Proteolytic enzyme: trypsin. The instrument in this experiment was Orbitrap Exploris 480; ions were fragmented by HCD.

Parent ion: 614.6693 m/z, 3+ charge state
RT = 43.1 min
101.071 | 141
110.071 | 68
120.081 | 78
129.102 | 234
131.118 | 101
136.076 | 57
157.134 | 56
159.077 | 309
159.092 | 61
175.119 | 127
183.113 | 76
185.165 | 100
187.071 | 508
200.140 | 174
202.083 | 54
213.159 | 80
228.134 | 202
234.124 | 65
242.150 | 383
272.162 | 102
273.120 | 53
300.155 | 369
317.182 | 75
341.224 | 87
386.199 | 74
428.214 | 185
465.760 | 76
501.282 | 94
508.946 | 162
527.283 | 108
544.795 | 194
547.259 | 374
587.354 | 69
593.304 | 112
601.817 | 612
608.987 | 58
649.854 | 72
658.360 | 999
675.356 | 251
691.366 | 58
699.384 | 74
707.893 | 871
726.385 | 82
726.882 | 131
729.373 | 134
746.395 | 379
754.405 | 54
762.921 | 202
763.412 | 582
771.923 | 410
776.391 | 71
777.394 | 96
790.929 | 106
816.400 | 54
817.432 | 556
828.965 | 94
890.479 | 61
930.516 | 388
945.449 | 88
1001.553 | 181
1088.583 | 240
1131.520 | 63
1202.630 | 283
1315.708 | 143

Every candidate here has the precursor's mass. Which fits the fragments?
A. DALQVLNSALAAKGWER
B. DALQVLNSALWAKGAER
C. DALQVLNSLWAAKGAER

The answer is DALQVLNSALAAKGWER, option A.

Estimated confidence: 0.99
Explained peaks:
658.360	y12(2+)
707.893	y13(2+)
601.817	y11(2+)
763.412	y14-NH3(2+)
817.432	y7
187.071	b2
771.923	y14(2+)
930.516	y8
242.150	int. LQ
746.395	y6
547.259	y4
300.155	b3
159.077	a2
1202.630	y11
675.356	y5
1088.583	y10
762.921	y14-H2O(2+)
228.134	int. QV
544.795	y10(2+)
428.214	b4
1001.553	y9
200.140	int. AK
1315.708	y12
101.071	imm(Q)
729.373	y6-NH3
175.119	y1
593.304	y11-NH3(2+)
527.283	b5
272.162	a3
185.165	int. VL-CO
501.282	y9(2+)
213.159	int. VL
465.760	y8(2+)
699.384	y13-NH3(2+)
159.092	imm(W)
608.987	prec-NH3(3+)
202.083	int. NS
754.405	b7
273.120	int. NSA